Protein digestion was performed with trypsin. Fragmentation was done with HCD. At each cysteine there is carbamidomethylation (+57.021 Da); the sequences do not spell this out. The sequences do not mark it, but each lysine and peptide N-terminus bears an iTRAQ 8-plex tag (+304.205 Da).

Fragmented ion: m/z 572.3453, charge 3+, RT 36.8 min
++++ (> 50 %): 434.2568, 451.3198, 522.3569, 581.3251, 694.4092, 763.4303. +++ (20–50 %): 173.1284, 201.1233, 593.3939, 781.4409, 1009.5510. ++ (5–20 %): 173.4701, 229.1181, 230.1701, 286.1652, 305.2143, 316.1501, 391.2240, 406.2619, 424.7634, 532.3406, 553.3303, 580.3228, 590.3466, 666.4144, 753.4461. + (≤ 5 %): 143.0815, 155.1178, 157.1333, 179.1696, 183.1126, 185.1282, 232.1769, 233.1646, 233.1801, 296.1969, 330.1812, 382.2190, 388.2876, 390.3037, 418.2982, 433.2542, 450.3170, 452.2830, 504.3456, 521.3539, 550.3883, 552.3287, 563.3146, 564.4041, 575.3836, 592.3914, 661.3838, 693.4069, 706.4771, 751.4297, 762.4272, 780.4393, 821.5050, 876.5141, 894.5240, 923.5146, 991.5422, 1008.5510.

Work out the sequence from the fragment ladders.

Precursor at m/z 572.3453 and 3+, hence neutral mass 1714.014 Da.

The y-ion series, read from the C-terminus, with a start of 19.018 (water plus a proton):
y1 451.3198: +432.3020 = K(+304.21)
y2 522.3569: +71.0371 = A
y3 593.3939: +71.0370 = A
y4 706.4771: +113.0832 = L/I
y5 821.5050: +115.0279 = D
The last y ion falls 893.52 short of MH+, which corresponds to an open gap

The b-ion series, read from the N-terminus, with a start of 1.007 (one proton):
b1 434.2568: +433.2495 = E with the terminal +304.21
b2 581.3251: +147.0683 = F
b3 694.4092: +113.0841 = L/I
b4 781.4409: +87.0317 = S
b5 894.5240: +113.0831 = L/I
b6 1009.5510: +115.0270 = D

The matched sequence, EFLSLDLAAK, has a theoretical mass of 1714.013 Da. Note that the steps do not separate L from I.

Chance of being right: 0.99
Explained peaks:
581.33: b2
434.26: b1
451.32: y1
694.41: b3
522.36: y2
763.43: b4-H2O
1009.55: b6
781.44: b4
201.12: internal-LS
593.39: y3
173.13: internal-LS-CO
553.33: a2
316.15: internal-SLD
229.12: internal-LD
305.21: tag ion
666.41: a3
406.26: a1
753.45: a4
183.11: internal-LS-H2O
894.52: b5
563.31: b2-H2O
706.48: y4
157.13: internal-LA-CO
821.51: y5
185.13: internal-LA
876.51: b5-H2O
991.54: b6-H2O
504.35: y2-H2O
575.38: y3-H2O
143.08: internal-AA